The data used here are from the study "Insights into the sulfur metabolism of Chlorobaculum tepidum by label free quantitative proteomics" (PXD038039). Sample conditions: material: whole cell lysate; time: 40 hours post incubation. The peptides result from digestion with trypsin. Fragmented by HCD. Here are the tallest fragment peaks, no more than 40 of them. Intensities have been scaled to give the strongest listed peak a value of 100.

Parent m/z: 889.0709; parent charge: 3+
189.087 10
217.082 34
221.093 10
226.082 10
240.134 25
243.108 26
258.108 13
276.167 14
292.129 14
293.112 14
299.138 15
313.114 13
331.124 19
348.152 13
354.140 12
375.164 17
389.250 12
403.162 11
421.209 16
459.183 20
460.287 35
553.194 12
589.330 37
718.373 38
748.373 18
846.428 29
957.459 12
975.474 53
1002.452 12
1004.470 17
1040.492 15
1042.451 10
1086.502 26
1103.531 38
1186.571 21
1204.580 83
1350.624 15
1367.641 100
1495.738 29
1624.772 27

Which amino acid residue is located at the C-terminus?
It is arginine (R).

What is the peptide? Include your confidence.
TDNQQAGYYEKYTQEQEEALTR - very strong, 99%

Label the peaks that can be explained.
{"y2": 276.167, "y3": 389.250, "y4": 460.287, "y5": 589.330, "y6": 718.373, "y7": 846.428, "y8": 975.474, "y9": 1103.531, "y10": 1204.580, "y11": 1367.641, "y12": 1495.738, "y12^2": 748.373, "y13": 1624.772, "y16^2": 1004.470, "b2": 217.082, "b3": 331.124, "b4": 459.183, "y8-H2O": 957.459, "y9-NH3": 1086.502, "y10-H2O": 1186.571, "y11-NH3": 1350.624, "b3-H2O": 313.114, "a2": 189.087, "GY internal": 221.093, "NQ internal": 243.108, "QE internal": 258.108, "AGY internal": 292.129, "YE internal": 293.112, "YEK internal": 421.209}

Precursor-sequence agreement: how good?
Since the calculated m/z is 889.0719, the error works out to -1.2 ppm.